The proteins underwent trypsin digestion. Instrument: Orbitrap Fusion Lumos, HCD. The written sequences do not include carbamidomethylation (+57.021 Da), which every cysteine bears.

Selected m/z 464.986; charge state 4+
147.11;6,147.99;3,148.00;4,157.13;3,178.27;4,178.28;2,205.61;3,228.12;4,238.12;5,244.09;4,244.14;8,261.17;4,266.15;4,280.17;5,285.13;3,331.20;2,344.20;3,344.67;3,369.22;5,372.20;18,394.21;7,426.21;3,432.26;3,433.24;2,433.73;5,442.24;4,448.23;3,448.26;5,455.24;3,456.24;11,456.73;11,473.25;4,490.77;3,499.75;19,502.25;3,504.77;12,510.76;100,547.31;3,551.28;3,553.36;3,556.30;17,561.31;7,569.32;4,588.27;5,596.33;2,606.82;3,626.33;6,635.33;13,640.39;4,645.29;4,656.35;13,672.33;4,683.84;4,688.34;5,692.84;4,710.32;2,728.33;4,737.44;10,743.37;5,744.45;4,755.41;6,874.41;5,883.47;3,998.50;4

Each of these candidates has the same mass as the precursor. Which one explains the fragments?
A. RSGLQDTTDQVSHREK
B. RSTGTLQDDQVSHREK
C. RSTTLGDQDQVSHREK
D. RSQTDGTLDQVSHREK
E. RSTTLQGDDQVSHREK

Best fit: D
The counts of b and y ions that match are 10 for A, 10 for B, 11 for C, 19 for D and 11 for E.

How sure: 0.99
Explained peaks:
m/z 147.11: y1
m/z 432.26: y3
m/z 569.32: y4
m/z 656.35: y5
m/z 755.41: y6
m/z 883.47: y7
m/z 442.24: y7^2
m/z 998.50: y8
m/z 499.75: y8^2
m/z 556.30: y9^2
m/z 606.82: y10^2
m/z 635.33: y11^2
m/z 692.84: y12^2
m/z 743.37: y13^2
m/z 244.14: b2
m/z 372.20: b3
m/z 473.25: b4
m/z 588.27: b5
m/z 645.29: b6
m/z 433.24: y7-H2O^2
m/z 433.73: y7-NH3^2
m/z 626.33: y11-H2O^2
m/z 683.84: y12-H2O^2
m/z 455.24: b4-H2O
m/z 228.12: b4-H2O^2
m/z 728.33: b7-H2O
m/z 344.20: a3
m/z 244.09: internal-DQ